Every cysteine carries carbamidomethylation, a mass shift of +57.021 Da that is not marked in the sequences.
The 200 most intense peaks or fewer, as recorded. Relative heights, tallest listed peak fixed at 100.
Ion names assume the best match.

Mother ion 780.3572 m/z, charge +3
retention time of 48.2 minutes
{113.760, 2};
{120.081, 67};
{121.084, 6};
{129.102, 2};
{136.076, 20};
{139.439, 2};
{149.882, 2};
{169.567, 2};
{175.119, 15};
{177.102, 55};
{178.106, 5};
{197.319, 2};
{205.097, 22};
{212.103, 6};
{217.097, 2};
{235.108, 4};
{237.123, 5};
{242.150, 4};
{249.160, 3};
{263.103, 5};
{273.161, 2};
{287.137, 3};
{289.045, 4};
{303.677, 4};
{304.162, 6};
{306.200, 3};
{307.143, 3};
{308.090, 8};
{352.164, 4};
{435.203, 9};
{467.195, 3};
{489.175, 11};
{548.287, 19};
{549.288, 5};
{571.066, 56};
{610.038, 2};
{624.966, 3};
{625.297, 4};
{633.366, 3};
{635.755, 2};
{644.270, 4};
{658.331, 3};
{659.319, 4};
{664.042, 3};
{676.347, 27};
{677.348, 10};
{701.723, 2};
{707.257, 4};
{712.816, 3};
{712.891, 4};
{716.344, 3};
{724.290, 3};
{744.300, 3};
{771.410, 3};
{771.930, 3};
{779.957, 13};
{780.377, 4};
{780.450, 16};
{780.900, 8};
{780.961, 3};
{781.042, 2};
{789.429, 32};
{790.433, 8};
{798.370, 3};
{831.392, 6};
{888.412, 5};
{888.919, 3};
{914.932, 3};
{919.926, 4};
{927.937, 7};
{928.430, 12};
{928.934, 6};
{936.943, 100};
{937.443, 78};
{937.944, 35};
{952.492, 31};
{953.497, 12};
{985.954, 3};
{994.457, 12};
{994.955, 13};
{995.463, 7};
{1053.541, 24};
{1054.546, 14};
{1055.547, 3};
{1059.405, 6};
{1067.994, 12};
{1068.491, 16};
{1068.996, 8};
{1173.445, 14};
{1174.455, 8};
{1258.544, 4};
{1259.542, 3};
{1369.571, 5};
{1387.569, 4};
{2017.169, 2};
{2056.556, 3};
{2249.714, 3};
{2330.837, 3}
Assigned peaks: 120.081 [imm F], 121.084 [imm F M+1], 136.076 [imm Y], 175.119 [y1], 177.102 [a2], 178.106 [a2 M+1], 205.097 [b2], 212.103 [int PN], 235.108 [int FD-CO], 242.150 [int LQ], 263.103 [int FD], 287.137 [y2-NH3], 304.162 [y2], 352.164 [b3], 435.203 [y3], 467.195 [b4], 548.287 [y4], 549.288 [y4 M+1], 658.331 [y5-H2O], 659.319 [y5-NH3], 676.347 [y5], 677.348 [y5 M+1], 707.257 [int PNTEE[Cation:Na]N], 716.344 [y11^2+], 789.429 [y6], 790.433 [y6 M+1], 831.392 [y13^2+], 888.412 [y14^2+], 888.919 [y14^2+ M+1], 927.937 [y15-H2O^2+], 928.430 [y15-NH3^2+], 928.934 [y15-NH3^2+ M+1], 936.943 [y15^2+], 937.443 [y15^2+ M+1], 937.944 [y15^2+ M+2], 952.492 [y7], 953.497 [y7 M+1], 994.457 [y16^2+], 994.955 [y16^2+ M+1], 995.463 [y16^2+ M+2], 1053.541 [y8], 1054.546 [y8 M+1], 1055.547 [y8 M+2], 1059.405 [b9], 1067.994 [y17^2+], 1068.491 [y17^2+ M+1], 1068.996 [y17^2+ M+2], 1173.445 [b10], 1174.455 [b10 M+1], 1369.571 [b12-H2O], 1387.569 [b12]
Rank 1: GFFDPNTEENLTYLQLMER and a sodium ion in place of a proton (+21.982 Da), position not fixed by the fragments (90%)
Source protein: Plectin (Plec, Q9QXS1); Organism: Mus musculus

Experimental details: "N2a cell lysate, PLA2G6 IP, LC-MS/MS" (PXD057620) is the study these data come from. The sample under study is from Mus musculus. Conditions of this sample: strain: N2a; material: cell lysate; treatment: IgG control pull-down; medium: DMEM with 10% fetal bovine serum; extract: co-immunoprecipitation, in-gel trypsin digest. Cleaved with trypsin. Instrument: Q Exactive (fragmentation by HCD).